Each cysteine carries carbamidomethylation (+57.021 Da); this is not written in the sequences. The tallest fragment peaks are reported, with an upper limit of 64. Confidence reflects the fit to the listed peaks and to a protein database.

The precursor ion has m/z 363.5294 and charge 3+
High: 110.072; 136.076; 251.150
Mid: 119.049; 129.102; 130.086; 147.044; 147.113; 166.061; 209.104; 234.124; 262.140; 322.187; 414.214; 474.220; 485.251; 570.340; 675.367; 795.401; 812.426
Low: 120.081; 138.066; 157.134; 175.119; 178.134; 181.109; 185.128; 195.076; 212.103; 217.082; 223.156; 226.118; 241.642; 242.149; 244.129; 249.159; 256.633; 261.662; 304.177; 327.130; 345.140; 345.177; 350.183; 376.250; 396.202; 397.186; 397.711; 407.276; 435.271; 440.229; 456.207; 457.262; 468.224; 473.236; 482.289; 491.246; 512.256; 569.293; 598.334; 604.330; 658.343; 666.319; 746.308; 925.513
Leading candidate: YLHALQTDK (prob. 0.99)
Mods: none
Molecular formula: C49H77N13O15
Error: +0.1 ppm
Intensity explained: 80%
Backbone bonds with an ion: 7 of 8
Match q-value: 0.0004
Protein's organism: Spodoptera frugiperda
Neutral mass: 1087.566 Da
Interpreted peaks: {"y1+": 147.113, "y2+": 262.140, "y4+": 491.246, "y5+": 604.330, "y6+": 675.367, "y7+": 812.426, "y8+": 925.513, "b3+": 414.214, "b4+": 485.251, "b5+": 598.334, "y1-H2O+": 129.102, "y1-NH3+": 130.086, "y2-H2O+": 244.129, "y3-H2O+": 345.177, "y4-H2O+": 473.236, "y4-NH3+": 474.220, "y6-NH3+": 658.343, "y7-NH3+": 795.401, "y7-H2O++": 397.711, "b3-H2O+": 396.202, "b4-H2O++": 234.124, "a2+": 249.159, "a5+": 570.340, "int(AL-CO)": 157.134, "int(HA-CO)": 181.109, "int(AL)": 185.128, "int(HA)": 209.104, "int(TD)": 217.082, "int(LH-CO)": 223.156, "int(LQ)": 242.149, "int(LH)": 251.150, "int(LHA)": 322.187, "int(QTD-H2O)": 327.130, "int(QTD)": 345.140, "int(LHAL)": 435.271, "imm(H)": 110.072, "imm(Y)": 136.076}

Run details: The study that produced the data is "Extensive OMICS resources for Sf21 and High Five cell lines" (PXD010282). Organisms in this study: Spodoptera frugiperda and Trichoplusia ni. Experimental condition: strain: Sf21; material: cells; extract: tryptic peptides, high pH reversed-phase prefractionated; method: MaxQuant Andromeda peak list, HCD FTMS. The protein sample was treated with trypsin for digestion. Fragment peaks have been charge-reduced to 1+ wherever their charge could be determined.